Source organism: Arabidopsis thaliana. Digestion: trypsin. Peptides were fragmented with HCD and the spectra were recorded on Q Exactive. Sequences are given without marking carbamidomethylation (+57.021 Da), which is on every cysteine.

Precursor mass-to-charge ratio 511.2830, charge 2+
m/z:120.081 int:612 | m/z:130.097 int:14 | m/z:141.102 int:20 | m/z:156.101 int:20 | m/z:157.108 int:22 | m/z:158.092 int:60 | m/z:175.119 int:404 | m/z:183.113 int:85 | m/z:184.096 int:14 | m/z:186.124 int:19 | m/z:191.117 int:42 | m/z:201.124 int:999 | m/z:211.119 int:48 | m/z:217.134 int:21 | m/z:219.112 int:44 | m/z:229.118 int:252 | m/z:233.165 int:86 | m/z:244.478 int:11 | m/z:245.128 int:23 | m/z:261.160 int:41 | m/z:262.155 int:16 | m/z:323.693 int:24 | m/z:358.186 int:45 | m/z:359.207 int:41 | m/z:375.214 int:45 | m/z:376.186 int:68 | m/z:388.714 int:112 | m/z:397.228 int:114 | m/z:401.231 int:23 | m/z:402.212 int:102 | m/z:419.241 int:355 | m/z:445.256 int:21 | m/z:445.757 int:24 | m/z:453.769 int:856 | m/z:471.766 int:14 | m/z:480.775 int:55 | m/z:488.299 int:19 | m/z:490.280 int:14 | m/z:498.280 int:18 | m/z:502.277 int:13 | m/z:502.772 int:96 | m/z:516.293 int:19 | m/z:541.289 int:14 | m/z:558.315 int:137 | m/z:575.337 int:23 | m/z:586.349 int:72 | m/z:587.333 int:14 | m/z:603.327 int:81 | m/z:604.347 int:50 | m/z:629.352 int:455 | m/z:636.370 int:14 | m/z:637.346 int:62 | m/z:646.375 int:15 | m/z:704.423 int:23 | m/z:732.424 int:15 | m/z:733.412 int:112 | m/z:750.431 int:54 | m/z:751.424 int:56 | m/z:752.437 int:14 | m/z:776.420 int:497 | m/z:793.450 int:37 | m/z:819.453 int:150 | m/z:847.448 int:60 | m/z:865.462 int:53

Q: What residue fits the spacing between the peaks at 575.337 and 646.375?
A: The residue mass of alanine (A) is 71.037, which matches the gap of 71.038.

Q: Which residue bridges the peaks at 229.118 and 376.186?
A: The separation is 147.068, consistent with phenylalanine (F) at residue mass 147.068.

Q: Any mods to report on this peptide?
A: Modifications to report: none.

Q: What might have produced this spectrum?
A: DLFARPFR (prob. 99%)

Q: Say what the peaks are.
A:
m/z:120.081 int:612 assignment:Imm-F | m/z:130.097 int:14 assignment:? | m/z:141.102 int:20 assignment:? | m/z:156.101 int:20 assignment:? | m/z:157.108 int:22 assignment:y1-H2O+ | m/z:158.092 int:60 assignment:y1-NH3+ | m/z:175.119 int:404 assignment:y1+ | m/z:183.113 int:85 assignment:? | m/z:184.096 int:14 assignment:? | m/z:186.124 int:19 assignment:? | m/z:191.117 int:42 assignment:FA-CO internal | m/z:201.124 int:999 assignment:a2+ | m/z:211.119 int:48 assignment:? | m/z:217.134 int:21 assignment:PF-CO internal | m/z:219.112 int:44 assignment:FA internal | m/z:229.118 int:252 assignment:b2+ | m/z:233.165 int:86 assignment:LF-CO internal | m/z:244.478 int:11 assignment:? | m/z:245.128 int:23 assignment:PF internal | m/z:261.160 int:41 assignment:LF internal | m/z:262.155 int:16 assignment:? | m/z:323.693 int:24 assignment:y5++ | m/z:358.186 int:45 assignment:? | m/z:359.207 int:41 assignment:? | m/z:375.214 int:45 assignment:FAR internal | m/z:376.186 int:68 assignment:b3+ | m/z:388.714 int:112 assignment:y6-NH3++ | m/z:397.228 int:114 assignment:y6++ | m/z:401.231 int:23 assignment:y3-H2O+ | m/z:402.212 int:102 assignment:y3-NH3+ | m/z:419.241 int:355 assignment:y3+ | m/z:445.256 int:21 assignment:y7-NH3++ | m/z:445.757 int:24 assignment:? | m/z:453.769 int:856 assignment:y7++ | m/z:471.766 int:14 assignment:? | m/z:480.775 int:55 assignment:? | m/z:488.299 int:19 assignment:LFAR internal | m/z:490.280 int:14 assignment:? | m/z:498.280 int:18 assignment:? | m/z:502.277 int:13 assignment:prec-H2O++ | m/z:502.772 int:96 assignment:prec-NH3++ | m/z:516.293 int:19 assignment:? | m/z:541.289 int:14 assignment:? | m/z:558.315 int:137 assignment:y4-NH3+ | m/z:575.337 int:23 assignment:y4+ | m/z:586.349 int:72 assignment:? | m/z:587.333 int:14 assignment:? | m/z:603.327 int:81 assignment:b5+ | m/z:604.347 int:50 assignment:? | m/z:629.352 int:455 assignment:y5-NH3+ | m/z:636.370 int:14 assignment:? | m/z:637.346 int:62 assignment:? | m/z:646.375 int:15 assignment:y5+ | m/z:704.423 int:23 assignment:? | m/z:732.424 int:15 assignment:? | m/z:733.412 int:112 assignment:? | m/z:750.431 int:54 assignment:? | m/z:751.424 int:56 assignment:? | m/z:752.437 int:14 assignment:? | m/z:776.420 int:497 assignment:y6-NH3+ | m/z:793.450 int:37 assignment:y6+ | m/z:819.453 int:150 assignment:a7+ | m/z:847.448 int:60 assignment:b7+ | m/z:865.462 int:53 assignment:?